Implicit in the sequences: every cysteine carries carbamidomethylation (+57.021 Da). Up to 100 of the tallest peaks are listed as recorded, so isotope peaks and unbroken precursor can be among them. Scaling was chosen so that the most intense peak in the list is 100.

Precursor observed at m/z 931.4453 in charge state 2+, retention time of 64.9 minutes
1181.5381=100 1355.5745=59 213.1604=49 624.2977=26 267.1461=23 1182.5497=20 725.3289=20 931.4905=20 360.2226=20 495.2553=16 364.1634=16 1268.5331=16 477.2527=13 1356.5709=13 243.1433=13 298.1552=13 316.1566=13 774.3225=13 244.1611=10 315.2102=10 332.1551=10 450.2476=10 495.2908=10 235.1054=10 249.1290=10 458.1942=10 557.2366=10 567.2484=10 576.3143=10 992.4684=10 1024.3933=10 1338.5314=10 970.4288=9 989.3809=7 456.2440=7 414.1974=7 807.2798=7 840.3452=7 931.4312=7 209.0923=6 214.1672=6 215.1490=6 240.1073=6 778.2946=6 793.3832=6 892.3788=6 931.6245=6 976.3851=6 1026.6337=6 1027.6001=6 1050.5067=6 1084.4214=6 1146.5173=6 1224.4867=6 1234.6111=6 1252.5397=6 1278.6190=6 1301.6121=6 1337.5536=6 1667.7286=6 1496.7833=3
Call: VLFFSSPNNMTEYANK
Assignment confidence: 0.99
Modifications: none
Formula: C84H124N20O26S
Mass error: +2.4 ppm
Stretches of unproven order: V1-L2, P7-N8, N9-T11, Y13-K16
What each peak is:
213.1604 b2
235.1054 FS internal
243.1433 y2-H2O
360.2226 b3
495.2553 y4
576.3143 b5-H2O
624.2977 y5
970.4288 y8
1181.5381 y10
1182.5497 y10 isotope
1268.5331 y11
1337.5536 y12-H2O
1355.5745 y12
1356.5709 y12 isotope

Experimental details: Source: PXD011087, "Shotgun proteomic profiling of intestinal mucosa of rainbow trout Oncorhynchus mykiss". Sample origin: Oncorhynchus mykiss. Recorded for this sample: material: posterior intestinal mucosa; treatment: Yersinia ruckeri biotype 2 (A7959-11) bath exposure; time: 3 days post exposure; extract: FASP tryptic digest. Enzymatic digestion was performed using trypsin. Acquired on TripleTOF 5600.